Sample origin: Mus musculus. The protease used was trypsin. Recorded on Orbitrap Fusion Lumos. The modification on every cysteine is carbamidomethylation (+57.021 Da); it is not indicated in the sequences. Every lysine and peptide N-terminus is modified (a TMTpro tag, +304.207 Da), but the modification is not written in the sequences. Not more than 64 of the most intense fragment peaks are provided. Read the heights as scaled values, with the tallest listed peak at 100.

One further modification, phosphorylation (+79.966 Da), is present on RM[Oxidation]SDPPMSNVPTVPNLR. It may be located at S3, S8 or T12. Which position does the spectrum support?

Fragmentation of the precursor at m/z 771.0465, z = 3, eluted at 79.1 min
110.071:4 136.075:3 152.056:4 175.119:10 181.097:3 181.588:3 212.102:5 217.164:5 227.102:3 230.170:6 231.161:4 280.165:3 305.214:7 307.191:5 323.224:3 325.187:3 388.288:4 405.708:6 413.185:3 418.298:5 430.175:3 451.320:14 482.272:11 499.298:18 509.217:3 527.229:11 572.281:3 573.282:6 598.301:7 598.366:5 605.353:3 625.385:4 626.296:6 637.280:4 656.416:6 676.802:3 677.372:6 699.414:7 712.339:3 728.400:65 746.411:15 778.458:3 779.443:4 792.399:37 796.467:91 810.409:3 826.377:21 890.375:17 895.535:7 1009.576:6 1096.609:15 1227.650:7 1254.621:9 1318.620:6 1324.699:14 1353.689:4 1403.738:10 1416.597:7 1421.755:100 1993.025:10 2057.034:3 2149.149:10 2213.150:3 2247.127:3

The ions b4 at 890.375, y10 at 1096.609 and y13 at 1421.755 fit S3 and not S8. y7 at 796.467, b4 at 890.375 and y13 at 1421.755 can be explained by S3 but not by T12. It is on S3, making the peptide RM[Oxidation]S[Phospho]DPPMSNVPTVPNLR.

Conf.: firm, 99%
Matched peaks: 175.119 y1; 212.102 int(PN); 231.161 b1^2+; 305.214 cleaved tag; 325.187 int(PNL); 413.185 int(PPMS); 430.175 int(PMSN); 482.272 y4-NH3; 499.298 y4; 527.229 int(PPMSN); 598.366 y5; 626.296 int(PPMSNV); 677.372 b3-H3PO4; 699.414 y6; 778.458 y7-H2O; 779.443 y7-NH3; 792.399 b4-H3PO4; 796.467 y7; 826.377 b4-CH4SO; 890.375 b4; 895.535 y8; 1009.576 y9; 1096.609 y10; 1227.650 y11; 1318.620 b9-H3PO4; 1324.699 y12; 1403.738 y13-H2O; 1416.597 b9; 1421.755 y13